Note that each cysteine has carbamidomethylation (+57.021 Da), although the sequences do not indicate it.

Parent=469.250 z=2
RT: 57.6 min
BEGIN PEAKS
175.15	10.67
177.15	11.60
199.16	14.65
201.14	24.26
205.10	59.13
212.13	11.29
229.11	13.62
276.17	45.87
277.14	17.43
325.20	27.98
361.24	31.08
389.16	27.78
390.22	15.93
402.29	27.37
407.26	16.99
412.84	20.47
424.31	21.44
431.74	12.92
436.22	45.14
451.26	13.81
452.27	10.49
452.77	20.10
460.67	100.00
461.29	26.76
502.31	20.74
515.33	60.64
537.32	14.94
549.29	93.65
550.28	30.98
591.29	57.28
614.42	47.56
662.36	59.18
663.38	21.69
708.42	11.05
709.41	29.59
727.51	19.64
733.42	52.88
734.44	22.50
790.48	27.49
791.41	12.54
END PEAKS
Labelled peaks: a2 177.15, b2 205.10, b3 276.17, b4 389.16, y4 436.22, prec-18^2+ 460.67, b5 502.31, y5 549.29, y5 isotope 550.28, y6 662.36, y6 isotope 663.38, y7 733.42, y7 isotope 734.44, y8 790.48
Peptide call: FGALLDSSK - 99%
Monoisotopic mass: 936.4916 Da | Explained intensity: 51% | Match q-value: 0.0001 | Source protein: SCP2 domain-containing protein (AB1Y20_011693, A0AB34IJV2) | Position in protein: 241-249 | Order not shown by the fragments: D6-K9

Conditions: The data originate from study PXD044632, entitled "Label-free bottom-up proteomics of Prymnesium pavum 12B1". Taxonomy: Prymnesium parvum. Experimental condition: strain: 12B1; material: lyophilized cell pellet; extract: tryptic peptides (urea/SDS lysate). The proteins had been digested by trypsin. Mass spectrometer Orbitrap Fusion, fragmentation CID. The fragment scans are low resolution (about ±0.5 m/z).